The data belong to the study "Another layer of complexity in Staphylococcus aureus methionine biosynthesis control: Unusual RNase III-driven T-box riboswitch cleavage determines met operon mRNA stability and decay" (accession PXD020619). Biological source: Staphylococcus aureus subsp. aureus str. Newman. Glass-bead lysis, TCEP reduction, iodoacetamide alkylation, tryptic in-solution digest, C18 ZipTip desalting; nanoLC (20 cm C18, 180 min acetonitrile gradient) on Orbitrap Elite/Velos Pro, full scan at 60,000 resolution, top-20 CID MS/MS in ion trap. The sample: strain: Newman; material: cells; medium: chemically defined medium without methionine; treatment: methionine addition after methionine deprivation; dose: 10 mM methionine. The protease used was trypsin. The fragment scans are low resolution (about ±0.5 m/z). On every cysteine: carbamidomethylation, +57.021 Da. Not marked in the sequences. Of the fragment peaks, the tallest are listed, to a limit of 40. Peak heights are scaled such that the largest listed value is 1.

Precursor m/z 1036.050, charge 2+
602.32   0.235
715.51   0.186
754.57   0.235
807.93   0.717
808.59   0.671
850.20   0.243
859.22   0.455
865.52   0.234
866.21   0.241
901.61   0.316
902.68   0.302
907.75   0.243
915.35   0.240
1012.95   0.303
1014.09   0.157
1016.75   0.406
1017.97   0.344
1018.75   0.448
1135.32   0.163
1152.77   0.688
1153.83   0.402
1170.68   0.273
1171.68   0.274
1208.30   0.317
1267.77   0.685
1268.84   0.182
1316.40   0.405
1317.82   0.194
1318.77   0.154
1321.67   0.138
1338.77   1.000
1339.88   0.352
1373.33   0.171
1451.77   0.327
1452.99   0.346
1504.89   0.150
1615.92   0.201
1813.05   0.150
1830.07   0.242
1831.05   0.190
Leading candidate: ELVDYLADK[Label:13C(6)15N(2)]DFSVNVISK[Label:13C(6)15N(2)] - 99%
Chemical formula: C81[13C]12H147N17[15N]4O31 | Theoretical neutral mass: 2070.0856 Da | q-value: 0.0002 | Source protein: Glucose-6-phosphate isomerase (pgi, A6QFH3) | Precursor neutral mass: 2070.085 Da | Residues whose order the peaks leave open: E1-L2, S12-V15, S17-K18
Ion assignments: [(602.32, "b5-H2O"), (715.51, "b6-H2O"), (754.57, "y7"), (807.93, "y14^2"), (850.20, "b15-H2O^2"), (859.22, "b15^2"), (865.52, "y15^2"), (901.61, "y8"), (915.35, "y16^2"), (1016.75, "y9"), (1152.77, "y10"), (1153.83, "y10 iso1"), (1170.68, "b10"), (1267.77, "y11"), (1268.84, "y11 iso1"), (1317.82, "b11"), (1318.77, "b11 iso1"), (1338.77, "y12"), (1339.88, "y12 iso1"), (1451.77, "y13"), (1813.05, "b16-NH3"), (1830.07, "b16"), (1831.05, "b16 iso1")]